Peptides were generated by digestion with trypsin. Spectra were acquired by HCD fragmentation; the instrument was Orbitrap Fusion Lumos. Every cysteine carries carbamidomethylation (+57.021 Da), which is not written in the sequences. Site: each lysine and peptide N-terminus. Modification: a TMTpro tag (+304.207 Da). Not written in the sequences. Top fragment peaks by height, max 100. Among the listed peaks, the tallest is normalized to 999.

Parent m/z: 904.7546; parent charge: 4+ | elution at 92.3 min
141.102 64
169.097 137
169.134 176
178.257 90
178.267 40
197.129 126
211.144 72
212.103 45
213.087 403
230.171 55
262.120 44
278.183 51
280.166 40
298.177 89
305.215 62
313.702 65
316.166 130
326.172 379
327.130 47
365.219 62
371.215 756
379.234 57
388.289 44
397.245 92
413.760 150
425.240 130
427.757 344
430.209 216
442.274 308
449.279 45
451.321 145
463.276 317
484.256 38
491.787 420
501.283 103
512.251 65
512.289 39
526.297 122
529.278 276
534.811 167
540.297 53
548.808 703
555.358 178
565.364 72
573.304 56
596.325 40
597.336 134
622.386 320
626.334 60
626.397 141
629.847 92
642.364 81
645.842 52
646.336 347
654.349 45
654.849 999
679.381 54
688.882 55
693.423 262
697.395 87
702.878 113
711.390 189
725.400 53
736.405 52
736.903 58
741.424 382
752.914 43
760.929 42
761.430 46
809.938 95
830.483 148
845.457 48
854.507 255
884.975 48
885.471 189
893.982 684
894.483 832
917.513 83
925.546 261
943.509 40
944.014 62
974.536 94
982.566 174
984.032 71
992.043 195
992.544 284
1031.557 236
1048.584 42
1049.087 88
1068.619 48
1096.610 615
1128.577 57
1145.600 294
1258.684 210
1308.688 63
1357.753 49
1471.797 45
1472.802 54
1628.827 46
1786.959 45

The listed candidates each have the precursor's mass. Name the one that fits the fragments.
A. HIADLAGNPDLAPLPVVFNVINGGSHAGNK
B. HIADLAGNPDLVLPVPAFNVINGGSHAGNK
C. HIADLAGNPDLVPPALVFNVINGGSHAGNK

Answer: B

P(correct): 0.99
Fragment matches:
* 654.85 = b10 2+
* 894.48 = y15 2+ M+1
* 371.22 = b4 2+
* 548.81 = b8 2+
* 893.98 = y15 2+
* 1096.61 = b8
* 491.79 = b7 2+
* 213.09 = int. PD
* 741.42 = b4
* 326.17 = int. PDL
* 646.34 = b10-NH3 2+
* 427.76 = b5 2+
* 622.39 = y3
* 463.28 = b6 2+
* 442.27 = b1
* 1145.60 = y9
* 992.54 = y17 2+ M+1
* 529.28 = int. PAFNV
* 693.42 = y4
* 925.55 = b6
* 854.51 = b5
* 1031.56 = y8
* 430.21 = int. PAFN
* 1258.68 = y10
* 992.04 = y17 2+
* 885.47 = y15-NH3 2+
* 711.39 = b11 2+
* 555.36 = b2
* 169.13 = int. PV-CO
* 982.57 = b7
* 830.48 = y5
* 451.32 = y1
* 626.40 = b3
* 169.10 = int. PA
* 597.34 = b9 2+
* 316.17 = int. PAF
* 425.24 = int. PDLV
* 197.13 = int. PV
* 702.88 = b11-NH3 2+
* 809.94 = y13 2+
* 974.54 = y7
* 629.85 = y10 2+
* 1049.09 = y18 2+ M+1
* 917.51 = y6
* 642.36 = int. PAFNVI
* 211.14 = int. LP
* 565.36 = y2
* 313.70 = b3 2+
* 141.10 = int. PA-CO
* 1308.69 = b10
* 365.22 = int. PVPA
* 944.01 = y16 2+ M+1
* 305.22 = intact tag
* 626.33 = int. PVPAFN
* 736.90 = y12 2+ M+1
* 1128.58 = y9-NH3
* 573.30 = y9 2+
* 1472.80 = y12 M+1
* 679.38 = y11 2+
* 540.30 = y13 3+
* 736.41 = y12 2+
* 645.84 = b10-H2O 2+
* 278.18 = b2 2+
* 1357.75 = y11
* 884.98 = y15-H2O 2+
* 1068.62 = a8
* 845.46 = y14 2+
* 327.13 = int. NPD
* 761.43 = b12 2+ M+1
* 1786.96 = y15
* 212.10 = int. NP
* 1471.80 = y12
* 262.12 = int. FN
* 1048.58 = y18 2+
* 760.93 = b12 2+
* 596.33 = y15 3+
* 943.51 = y16 2+
* 512.29 = int. PVPAF